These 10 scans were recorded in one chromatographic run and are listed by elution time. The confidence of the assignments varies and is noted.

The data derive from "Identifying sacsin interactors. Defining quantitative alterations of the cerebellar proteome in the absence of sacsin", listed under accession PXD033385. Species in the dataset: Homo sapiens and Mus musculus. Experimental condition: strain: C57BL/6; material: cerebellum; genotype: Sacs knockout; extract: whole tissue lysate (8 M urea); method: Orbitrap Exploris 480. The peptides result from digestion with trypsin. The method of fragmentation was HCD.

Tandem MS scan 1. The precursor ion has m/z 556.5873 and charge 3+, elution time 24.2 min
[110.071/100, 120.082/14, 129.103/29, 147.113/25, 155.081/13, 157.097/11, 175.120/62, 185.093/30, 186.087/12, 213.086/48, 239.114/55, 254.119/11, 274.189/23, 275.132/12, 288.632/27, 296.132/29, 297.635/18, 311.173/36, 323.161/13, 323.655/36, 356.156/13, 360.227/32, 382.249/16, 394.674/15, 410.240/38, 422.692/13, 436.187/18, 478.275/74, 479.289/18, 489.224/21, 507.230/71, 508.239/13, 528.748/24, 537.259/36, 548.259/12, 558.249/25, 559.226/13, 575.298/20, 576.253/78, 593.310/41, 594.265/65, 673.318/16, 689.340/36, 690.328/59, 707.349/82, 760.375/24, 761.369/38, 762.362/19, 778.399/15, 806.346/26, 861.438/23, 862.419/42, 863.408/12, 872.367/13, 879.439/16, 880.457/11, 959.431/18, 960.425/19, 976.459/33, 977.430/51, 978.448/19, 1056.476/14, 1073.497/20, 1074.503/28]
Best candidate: no peptide assigned
Observed mass: 1666.740 Da

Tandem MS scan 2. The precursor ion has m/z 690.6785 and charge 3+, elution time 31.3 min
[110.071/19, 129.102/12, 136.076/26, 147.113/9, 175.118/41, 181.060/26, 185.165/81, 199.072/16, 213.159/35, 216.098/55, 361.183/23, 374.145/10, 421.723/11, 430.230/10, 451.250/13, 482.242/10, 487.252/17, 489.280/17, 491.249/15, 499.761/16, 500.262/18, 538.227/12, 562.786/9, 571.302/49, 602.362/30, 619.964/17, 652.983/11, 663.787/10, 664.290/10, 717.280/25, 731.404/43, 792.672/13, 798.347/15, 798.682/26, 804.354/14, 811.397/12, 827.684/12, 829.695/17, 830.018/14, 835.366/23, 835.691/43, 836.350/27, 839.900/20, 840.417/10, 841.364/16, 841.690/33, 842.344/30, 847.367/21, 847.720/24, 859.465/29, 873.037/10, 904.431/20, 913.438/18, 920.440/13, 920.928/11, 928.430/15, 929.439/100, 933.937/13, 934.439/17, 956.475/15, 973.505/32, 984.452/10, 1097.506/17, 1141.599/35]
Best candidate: no confident match
Observed mass: 2069.014 Da

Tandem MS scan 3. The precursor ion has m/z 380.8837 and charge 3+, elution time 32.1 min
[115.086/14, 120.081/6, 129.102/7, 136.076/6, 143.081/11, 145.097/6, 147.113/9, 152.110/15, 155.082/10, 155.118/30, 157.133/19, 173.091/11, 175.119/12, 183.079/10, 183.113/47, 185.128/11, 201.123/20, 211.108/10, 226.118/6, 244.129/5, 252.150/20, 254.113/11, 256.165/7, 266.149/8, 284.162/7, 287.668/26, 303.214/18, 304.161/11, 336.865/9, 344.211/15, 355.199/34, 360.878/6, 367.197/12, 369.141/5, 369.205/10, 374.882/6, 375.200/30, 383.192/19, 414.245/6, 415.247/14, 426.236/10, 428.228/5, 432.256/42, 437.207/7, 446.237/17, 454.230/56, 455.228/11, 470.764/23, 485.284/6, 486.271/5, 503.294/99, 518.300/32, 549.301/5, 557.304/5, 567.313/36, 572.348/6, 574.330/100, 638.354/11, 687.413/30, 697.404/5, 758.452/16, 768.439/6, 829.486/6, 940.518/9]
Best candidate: D[-18.0106]ITAALAAERK
Reliability: 60%
Also possible: DIT[-18.0106]AALAAERK, probability 30%
Observed mass: 1139.629 Da
Fragment matches (best match): 115.086 [int. AA-28]; 129.102 [y1-18]; 143.081 [int. AA]; 145.097 [int. TA-28]; 147.113 [y1]; 152.110 [y2^2]; 155.082 [int. TA-18]; 157.133 [int. AL-28]; 173.091 [int. TA]; 183.113 [a2]; 185.128 [int. AL]; 211.108 [b2]; 226.118 [int. TAA-18]; 244.129 [int. TAA]; 252.150 [y4^2]; 256.165 [int. AAL]; 284.162 [a3]; 287.668 [y5^2]; 303.214 [y2]; 344.211 [y6^2]; 355.199 [a4]; 374.882 [prec-18^3]; 383.192 [b4]; 414.245 [y3-18]; 415.247 [y8^2]; 426.236 [a5]; 428.228 [int. AAER]; 432.256 [y3]; 454.230 [b5]; 485.284 [y4-18]; 486.271 [y4-17]; 503.294 [y4]; 549.301 [b6-18]; 557.304 [y5-17]; 567.313 [b6]; 574.330 [y5]; 638.354 [b7]; 687.413 [y6]; 758.452 [y7]; 829.486 [y8]

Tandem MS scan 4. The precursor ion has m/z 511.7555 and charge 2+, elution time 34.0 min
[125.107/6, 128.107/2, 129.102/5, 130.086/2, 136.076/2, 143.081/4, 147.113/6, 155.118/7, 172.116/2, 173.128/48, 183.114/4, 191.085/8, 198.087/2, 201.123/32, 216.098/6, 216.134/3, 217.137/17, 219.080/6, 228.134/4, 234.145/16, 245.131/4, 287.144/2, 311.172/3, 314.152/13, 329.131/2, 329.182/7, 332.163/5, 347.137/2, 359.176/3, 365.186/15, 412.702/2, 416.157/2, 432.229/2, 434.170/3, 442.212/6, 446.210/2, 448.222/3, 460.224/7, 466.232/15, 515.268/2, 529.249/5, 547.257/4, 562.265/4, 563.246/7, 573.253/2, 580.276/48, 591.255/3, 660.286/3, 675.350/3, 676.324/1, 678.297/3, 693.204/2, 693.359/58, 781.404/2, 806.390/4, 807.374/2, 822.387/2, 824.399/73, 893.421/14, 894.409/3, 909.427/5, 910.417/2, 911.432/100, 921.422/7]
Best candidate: no confident match
Observed mass: 1021.496 Da

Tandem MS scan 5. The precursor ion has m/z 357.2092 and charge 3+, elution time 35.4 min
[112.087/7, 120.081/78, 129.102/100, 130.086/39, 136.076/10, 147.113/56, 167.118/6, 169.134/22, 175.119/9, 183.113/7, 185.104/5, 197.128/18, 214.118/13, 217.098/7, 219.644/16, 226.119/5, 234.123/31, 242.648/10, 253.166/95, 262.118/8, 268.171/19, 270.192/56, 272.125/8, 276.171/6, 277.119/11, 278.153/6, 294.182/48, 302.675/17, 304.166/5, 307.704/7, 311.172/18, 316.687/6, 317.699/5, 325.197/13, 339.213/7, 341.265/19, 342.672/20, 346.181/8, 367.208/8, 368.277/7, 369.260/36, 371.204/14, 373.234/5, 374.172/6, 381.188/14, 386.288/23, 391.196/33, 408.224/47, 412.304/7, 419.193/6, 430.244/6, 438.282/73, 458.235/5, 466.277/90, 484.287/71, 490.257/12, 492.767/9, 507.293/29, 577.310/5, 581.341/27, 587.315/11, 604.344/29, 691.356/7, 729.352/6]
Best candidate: LRVD[-18.0106]PVNFK
Reliability: 90%
Observed mass: 1068.606 Da
Fragment matches: 112.087 [imm. R-17]; 120.081 [imm. F]; 129.102 [y1-18]; 130.086 [y1-17]; 147.113 [y1]; 169.134 [int. PV-28]; 197.128 [int. PV]; 214.118 [int. VN]; 234.123 [int. NF-28]; 253.166 [b2-17]; 262.118 [int. NF]; 270.192 [b2]; 276.171 [y2-18]; 294.182 [y2]; 302.675 [y5^2]; 311.172 [int. PVN]; 341.265 [a3]; 342.672 [y6-17^2]; 369.260 [b3]; 391.196 [y3-17]; 408.224 [y3]; 438.282 [a4]; 466.277 [b4]; 507.293 [y4]; 587.315 [y5-17]; 604.344 [y5]

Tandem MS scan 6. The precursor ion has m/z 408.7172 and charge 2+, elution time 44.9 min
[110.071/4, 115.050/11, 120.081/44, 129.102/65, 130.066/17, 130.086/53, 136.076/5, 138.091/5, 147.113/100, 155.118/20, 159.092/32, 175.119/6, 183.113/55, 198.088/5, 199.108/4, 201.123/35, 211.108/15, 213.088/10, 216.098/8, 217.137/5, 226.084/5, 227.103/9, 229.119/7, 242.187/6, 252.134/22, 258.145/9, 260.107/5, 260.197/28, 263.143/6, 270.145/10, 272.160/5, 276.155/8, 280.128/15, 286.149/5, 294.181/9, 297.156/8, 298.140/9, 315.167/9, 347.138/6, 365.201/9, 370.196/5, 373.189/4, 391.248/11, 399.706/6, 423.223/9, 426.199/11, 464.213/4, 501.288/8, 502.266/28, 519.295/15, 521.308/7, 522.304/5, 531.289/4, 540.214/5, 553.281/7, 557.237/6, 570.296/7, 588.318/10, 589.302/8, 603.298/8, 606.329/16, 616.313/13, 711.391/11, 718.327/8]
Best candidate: D[-18.0106]LSQMLK
Reliability: 85%
Observed mass: 815.420 Da
Fragment matches: 129.102 [y1-18]; 130.086 [y1-17]; 147.113 [y1]; 183.113 [a2]; 198.088 [int. SQ-18]; 201.123 [int. LS]; 211.108 [b2]; 216.098 [int. SQ]; 242.187 [y2-18]; 260.107 [int. QM]; 260.197 [y2]; 270.145 [a3]; 280.128 [b3-18]; 298.140 [b3]; 347.138 [int. SQM]; 373.189 [int. QML]; 426.199 [b4]; 501.288 [y4-18]; 502.266 [y4-17]; 519.295 [y4]; 540.214 [b5-17]; 557.237 [b5]; 588.318 [y5-18]; 589.302 [y5-17]; 606.329 [y5]

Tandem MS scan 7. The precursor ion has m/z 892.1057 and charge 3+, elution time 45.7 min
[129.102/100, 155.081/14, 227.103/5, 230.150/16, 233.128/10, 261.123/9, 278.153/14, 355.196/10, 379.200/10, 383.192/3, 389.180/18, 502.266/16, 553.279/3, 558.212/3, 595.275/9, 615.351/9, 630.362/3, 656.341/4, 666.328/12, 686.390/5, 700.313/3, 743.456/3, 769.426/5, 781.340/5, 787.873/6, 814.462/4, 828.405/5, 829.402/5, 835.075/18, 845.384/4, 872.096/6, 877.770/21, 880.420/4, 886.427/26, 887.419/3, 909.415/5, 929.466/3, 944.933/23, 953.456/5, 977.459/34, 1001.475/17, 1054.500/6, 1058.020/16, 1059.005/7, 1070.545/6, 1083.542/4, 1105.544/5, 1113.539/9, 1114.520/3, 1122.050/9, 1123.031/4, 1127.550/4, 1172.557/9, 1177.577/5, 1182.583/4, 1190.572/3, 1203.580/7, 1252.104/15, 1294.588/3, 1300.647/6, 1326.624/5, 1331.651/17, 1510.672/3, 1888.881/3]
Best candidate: [+43.0058]-KPYQLIAQDNEPEKPVADSETKM
Reliability: 90%
Observed mass: 2673.295 Da
Fragment matches: 227.103 [int. EP]; 230.150 [int. TK]; 261.123 [y2-17]; 278.153 [y2]; 355.196 [int. PEK]; 379.200 [y3]; 383.192 [int. PVAD]; 389.180 [int. PYQ]; 502.266 [int. PYQL]; 553.279 [y10^2]; 595.275 [y5]; 615.351 [int. PYQLI]; 656.341 [b5-17]; 666.328 [y12^2]; 686.390 [int. PYQLIA]; 769.426 [b6-17]; 781.340 [y7]; 787.873 [y14^2]; 835.075 [y22^3]; 845.384 [y15^2]; 886.427 [prec-17^3]; 909.415 [y16^2]; 944.933 [y17^2]; 977.459 [y9]; 1001.475 [y18^2]; 1058.020 [y19^2]; 1083.542 [b9-17]; 1113.539 [y20-17^2]; 1122.050 [y20^2]; 1190.572 [b21-17^2]; 1203.580 [y21^2]; 1252.104 [y22^2]; 1326.624 [b11-17]; 1331.651 [y12]

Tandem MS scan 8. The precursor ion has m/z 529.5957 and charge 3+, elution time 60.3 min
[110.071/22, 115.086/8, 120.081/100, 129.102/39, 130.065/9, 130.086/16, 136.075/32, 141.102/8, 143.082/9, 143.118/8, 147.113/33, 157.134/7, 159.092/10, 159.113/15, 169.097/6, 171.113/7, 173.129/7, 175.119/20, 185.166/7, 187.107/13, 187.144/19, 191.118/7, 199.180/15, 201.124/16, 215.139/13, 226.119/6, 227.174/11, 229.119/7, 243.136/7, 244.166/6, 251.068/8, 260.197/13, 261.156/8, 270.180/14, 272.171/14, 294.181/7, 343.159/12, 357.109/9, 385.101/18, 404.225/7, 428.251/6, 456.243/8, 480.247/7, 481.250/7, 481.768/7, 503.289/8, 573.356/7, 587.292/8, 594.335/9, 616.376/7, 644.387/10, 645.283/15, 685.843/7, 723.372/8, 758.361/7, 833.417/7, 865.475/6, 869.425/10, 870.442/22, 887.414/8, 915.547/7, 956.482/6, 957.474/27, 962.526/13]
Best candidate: LDNLMLELDGT[-18.0106]ENK
Reliability: 50%
Also possible: LDNLMLELDGTE[-18.0106]NK, probability 20%; LDNLMLELD[-18.0106]GTENK, probability 20%
Observed mass: 1585.765 Da
Fragment matches (best match): 129.102 [y1-18]; 130.086 [y1-17]; 147.113 [y1]; 201.124 [a2]; 229.119 [b2]; 261.156 [y2]; 343.159 [b3]; 428.251 [a4]; 456.243 [b4]; 587.292 [b5]; 645.283 [y6]; 758.361 [y7]; 887.414 [y8]

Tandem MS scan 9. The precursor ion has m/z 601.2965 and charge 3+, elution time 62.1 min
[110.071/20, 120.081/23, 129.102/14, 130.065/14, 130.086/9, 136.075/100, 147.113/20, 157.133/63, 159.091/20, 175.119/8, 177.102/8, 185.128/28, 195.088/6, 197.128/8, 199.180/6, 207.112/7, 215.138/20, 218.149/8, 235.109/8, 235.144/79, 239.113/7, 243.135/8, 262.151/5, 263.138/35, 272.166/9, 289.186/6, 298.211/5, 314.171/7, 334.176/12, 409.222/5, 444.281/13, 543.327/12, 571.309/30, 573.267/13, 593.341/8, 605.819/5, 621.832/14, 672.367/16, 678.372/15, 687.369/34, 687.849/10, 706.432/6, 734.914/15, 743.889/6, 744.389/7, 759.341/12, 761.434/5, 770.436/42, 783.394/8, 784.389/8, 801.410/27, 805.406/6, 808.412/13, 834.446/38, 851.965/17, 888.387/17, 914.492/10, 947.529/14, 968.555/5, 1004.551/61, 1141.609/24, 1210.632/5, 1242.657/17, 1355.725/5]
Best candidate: GFS[-18.0106]EGLWEIENNPTVK
Reliability: 20%
Also possible: GFSE[-18.0106]GLWEIENNPTVK, probability 15%
Observed mass: 1800.868 Da
Fragment matches (best match): 120.081 [imm. F]; 129.102 [y1-18]; 130.086 [y1-17]; 147.113 [y1]; 159.091 [imm. W]; 177.102 [a2]; 444.281 [y4]; 573.267 [b6]; 672.367 [y6]; 759.341 [b7]; 783.394 [y7-18]; 784.389 [y7-17]; 801.410 [y7]; 888.387 [b8]; 914.492 [y8]

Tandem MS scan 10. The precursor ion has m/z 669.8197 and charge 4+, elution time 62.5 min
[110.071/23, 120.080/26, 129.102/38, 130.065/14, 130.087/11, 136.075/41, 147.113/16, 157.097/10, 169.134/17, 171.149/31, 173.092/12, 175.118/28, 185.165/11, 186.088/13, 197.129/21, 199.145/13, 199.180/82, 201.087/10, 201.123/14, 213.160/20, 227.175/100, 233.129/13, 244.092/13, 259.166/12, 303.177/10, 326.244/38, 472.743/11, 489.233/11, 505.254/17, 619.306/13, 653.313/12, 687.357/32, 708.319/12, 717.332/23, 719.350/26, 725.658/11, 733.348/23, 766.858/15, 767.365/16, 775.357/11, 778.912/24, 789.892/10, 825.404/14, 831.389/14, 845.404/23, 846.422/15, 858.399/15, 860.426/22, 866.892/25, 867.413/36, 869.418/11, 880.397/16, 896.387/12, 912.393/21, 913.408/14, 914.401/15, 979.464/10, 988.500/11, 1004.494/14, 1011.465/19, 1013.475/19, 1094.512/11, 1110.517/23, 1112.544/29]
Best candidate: GRQYPWGVAEVENGEHCDFTILR
Reliability: 90%
Observed mass: 2675.250 Da
Fragment matches: 110.071 [imm. H]; 120.080 [imm. F]; 136.075 [imm. Y]; 175.118 [y1]; 472.743 [b8^2]; 505.254 [b4]; 708.319 [y12-18^2]; 717.332 [y12^2]; 725.658 [b19^3]; 766.858 [y13^2]; 767.365 [y13^2 13C]; 831.389 [y14^2]; 845.404 [b7]; 858.399 [y15-17^2]; 866.892 [y15^2]; 1004.494 [y8]